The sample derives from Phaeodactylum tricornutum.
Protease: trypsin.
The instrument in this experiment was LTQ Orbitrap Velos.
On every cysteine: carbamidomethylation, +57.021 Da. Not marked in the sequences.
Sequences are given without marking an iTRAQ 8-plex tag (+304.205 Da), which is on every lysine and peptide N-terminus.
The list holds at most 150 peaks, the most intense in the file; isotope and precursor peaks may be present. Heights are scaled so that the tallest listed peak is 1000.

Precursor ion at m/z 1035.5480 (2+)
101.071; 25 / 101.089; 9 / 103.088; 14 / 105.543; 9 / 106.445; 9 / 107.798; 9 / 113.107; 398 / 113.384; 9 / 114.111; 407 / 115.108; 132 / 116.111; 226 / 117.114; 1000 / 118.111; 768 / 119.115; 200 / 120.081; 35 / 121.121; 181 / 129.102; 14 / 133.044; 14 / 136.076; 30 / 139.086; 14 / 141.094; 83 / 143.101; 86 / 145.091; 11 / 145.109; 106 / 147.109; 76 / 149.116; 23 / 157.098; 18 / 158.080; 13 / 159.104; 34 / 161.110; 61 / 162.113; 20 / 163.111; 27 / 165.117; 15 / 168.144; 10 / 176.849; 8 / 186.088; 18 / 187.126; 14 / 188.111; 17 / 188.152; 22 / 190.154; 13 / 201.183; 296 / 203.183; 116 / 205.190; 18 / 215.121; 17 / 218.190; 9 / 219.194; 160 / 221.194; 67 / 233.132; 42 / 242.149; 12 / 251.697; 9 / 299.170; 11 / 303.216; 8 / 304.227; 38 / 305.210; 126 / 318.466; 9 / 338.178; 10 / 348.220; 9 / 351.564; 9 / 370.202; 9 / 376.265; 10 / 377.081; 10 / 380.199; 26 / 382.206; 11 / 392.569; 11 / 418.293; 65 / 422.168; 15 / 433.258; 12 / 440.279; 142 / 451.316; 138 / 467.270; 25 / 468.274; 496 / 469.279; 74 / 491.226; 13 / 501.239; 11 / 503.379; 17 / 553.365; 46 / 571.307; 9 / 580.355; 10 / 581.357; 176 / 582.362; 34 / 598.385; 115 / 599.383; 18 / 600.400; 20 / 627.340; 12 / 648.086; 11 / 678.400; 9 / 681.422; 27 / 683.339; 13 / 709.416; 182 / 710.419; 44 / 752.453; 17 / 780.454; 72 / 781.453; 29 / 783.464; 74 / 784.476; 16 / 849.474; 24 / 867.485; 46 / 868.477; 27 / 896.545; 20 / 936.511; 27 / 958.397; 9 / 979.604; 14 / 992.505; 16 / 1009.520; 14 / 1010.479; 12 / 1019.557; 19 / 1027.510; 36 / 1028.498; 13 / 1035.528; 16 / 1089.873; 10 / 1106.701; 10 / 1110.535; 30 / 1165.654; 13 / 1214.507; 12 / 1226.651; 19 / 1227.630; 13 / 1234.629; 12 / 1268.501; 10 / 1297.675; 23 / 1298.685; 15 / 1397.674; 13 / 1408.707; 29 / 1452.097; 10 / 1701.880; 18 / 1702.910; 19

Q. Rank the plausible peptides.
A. YIQASCM[+15.9949]LGQFK
Assignment confidence: firm, 99%
Next best: -

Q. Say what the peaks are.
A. y(1) 451.316, y(2) 598.385, y(4) 783.464, y(5) 896.545, b(1) 468.274, b(2) 581.357, b(3) 709.416, b(4) 780.454, b(5) 867.485, b(6) 1027.510, y(8)-CH4SO 1226.651, y(9)-CH4SO 1297.675, b(5)-H2O 849.474, b(6)-NH3 1010.479, b(10)-CH4SO 1408.707, a(1) 440.279, a(2) 553.365, a(3) 681.422, a(4) 752.453, int. GQ 186.088, int. IQ 242.149, int. LGQ 299.170, immonium Q 101.071, immonium C(cam) 133.044, immonium Y 136.076, intact tag 305.210, reporter ion 113.107, reporter ion 114.111, reporter ion 115.108, reporter ion 116.111, reporter ion 117.114, reporter ion 118.111, reporter ion 119.115, reporter ion 121.121, b(1) isotope 469.279, b(2) isotope 582.362, y(2) isotope 599.383, b(3) isotope 710.419, b(4) isotope 781.453, y(9)-CH4SO isotope 1298.685

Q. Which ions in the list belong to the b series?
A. b1, b2, b3, b4, b5 and b6.

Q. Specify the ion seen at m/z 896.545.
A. m/z: 896.545 | Ion: y(5) | Description: the last 5 residues (LGQFK), charge 1+

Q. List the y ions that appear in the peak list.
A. y1, y2, y4 and y5.